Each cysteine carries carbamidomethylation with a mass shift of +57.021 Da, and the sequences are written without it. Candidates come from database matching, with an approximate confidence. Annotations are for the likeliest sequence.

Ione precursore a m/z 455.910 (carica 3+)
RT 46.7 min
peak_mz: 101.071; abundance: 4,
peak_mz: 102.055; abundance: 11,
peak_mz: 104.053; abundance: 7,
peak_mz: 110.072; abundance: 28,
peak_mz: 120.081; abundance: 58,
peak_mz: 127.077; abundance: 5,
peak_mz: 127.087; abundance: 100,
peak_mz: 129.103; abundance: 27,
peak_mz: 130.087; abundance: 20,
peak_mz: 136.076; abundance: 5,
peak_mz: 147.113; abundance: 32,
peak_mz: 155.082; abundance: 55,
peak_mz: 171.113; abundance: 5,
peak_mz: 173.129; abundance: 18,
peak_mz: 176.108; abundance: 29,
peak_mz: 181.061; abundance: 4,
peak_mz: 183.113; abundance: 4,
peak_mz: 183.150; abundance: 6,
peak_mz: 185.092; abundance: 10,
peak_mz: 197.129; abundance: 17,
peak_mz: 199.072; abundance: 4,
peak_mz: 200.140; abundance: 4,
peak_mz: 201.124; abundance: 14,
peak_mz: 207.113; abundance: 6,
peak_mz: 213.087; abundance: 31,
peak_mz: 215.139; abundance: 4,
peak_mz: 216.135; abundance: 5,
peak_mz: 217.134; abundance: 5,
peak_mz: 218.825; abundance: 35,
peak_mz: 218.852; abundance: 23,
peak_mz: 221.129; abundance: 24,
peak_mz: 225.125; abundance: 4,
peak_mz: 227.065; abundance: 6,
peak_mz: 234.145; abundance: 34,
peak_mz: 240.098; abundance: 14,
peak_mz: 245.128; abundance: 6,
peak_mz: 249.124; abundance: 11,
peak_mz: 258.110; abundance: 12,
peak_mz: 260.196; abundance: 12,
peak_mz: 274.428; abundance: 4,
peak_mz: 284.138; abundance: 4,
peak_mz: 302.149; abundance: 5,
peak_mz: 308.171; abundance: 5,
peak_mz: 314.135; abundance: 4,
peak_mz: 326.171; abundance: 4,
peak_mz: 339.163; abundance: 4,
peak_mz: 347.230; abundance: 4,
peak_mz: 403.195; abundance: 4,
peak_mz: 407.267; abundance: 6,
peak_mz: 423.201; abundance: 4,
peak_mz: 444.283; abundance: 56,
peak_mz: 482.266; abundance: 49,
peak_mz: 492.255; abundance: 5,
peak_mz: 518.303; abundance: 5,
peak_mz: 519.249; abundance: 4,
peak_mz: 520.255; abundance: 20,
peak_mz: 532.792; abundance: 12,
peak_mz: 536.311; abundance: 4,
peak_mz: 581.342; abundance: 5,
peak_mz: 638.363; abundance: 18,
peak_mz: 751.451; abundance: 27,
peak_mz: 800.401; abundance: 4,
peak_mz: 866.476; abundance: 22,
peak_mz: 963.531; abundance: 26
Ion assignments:
| m/z | ion |
|---|---|
| 147.113 | y1+ +K |
| 234.145 | y2+ +S |
| 347.230 | y3+ +I |
| 444.283 | y4+ +P |
| 581.342 | y5+ +H |
| 638.363 | y6+ +G |
| 751.451 | y7+ +L |
| 866.476 | y8+ +D |
| 963.531 | y9+ +P |
| 482.266 | y9++ |
| 532.792 | y10++ +T |
| 155.082 | b2+ +GP |
| 302.149 | b3+ +F |
| 403.195 | b4+ +T |
| 129.103 | y1-H2O+ |
| 130.087 | y1-NH3+ |
| 216.135 | y2-H2O+ |
| 284.138 | b3-H2O+ |
| 127.087 | a2+ |
| 171.113 | int(LG) |
| 173.129 | int(IS-CO) |
| 183.113 | int(IS-H2O) |
| 185.092 | int(PD-CO) |
| 201.124 | int(IS) |
| 213.087 | int(PD) |
| 217.134 | int(PF-CO) |
| 221.129 | int(FT-CO) |
| 245.128 | int(PF) |
| 249.124 | int(FT) |
| 308.171 | int(LGH) |
| 314.135 | int(TPD) |
| 326.171 | int(PDL) |
| 423.201 | int(DLGH) |
| 520.255 | int(PDLGH) |
| 110.072 | imm H |
| 120.081 | imm F |
Hits:
  GPFTPDLGHPISK	99%
Calculated mass: 1364.7089 Da
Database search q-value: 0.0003
Source protein: Aconitate hydratase, mitochondrial (mAcon1, Q9VIE8)
Location: 359-371
Organism: Drosophila melanogaster
Specificity: one end was not made by the enzyme
Stretches of unproven order: G1-P2

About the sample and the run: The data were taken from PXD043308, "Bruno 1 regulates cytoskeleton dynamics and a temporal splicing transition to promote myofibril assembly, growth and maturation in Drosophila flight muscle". The biological material was derived from Drosophila melanogaster. Conditions of this sample: material: flight muscle. The peptides come from proteins digested with trypsin. Run on Q Exactive HF, fragmented with HCD.